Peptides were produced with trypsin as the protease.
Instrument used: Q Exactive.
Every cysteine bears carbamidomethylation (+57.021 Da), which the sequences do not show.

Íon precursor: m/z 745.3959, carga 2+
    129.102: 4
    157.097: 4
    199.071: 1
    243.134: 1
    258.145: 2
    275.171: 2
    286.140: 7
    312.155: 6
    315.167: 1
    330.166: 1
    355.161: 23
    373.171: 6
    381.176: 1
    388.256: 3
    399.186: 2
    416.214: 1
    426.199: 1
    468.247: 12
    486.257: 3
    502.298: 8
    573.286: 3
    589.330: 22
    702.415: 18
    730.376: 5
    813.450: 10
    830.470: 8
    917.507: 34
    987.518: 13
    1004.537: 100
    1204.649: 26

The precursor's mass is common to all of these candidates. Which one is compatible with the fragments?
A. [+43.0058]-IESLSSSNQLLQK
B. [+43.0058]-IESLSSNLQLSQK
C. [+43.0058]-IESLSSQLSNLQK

C

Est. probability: 85%
Peak identities: a1+ = 129.102; b1+ = 157.097; a2+ = 258.145; y2+ = 275.171; b2+ = 286.140; ESL-H2O internal = 312.155; LSN internal = 315.167; ESL internal = 330.166; b3-H2O+ = 355.161; b3+ = 373.171; y3+ = 388.256; LSSQ internal = 416.214; b4-H2O+ = 468.247; b4+ = 486.257; y4+ = 502.298; b5+ = 573.286; y5+ = 589.330; y6+ = 702.415; y7-NH3+ = 813.450; y7+ = 830.470; y8+ = 917.507; y9-NH3+ = 987.518; y9+ = 1004.537; y11+ = 1204.649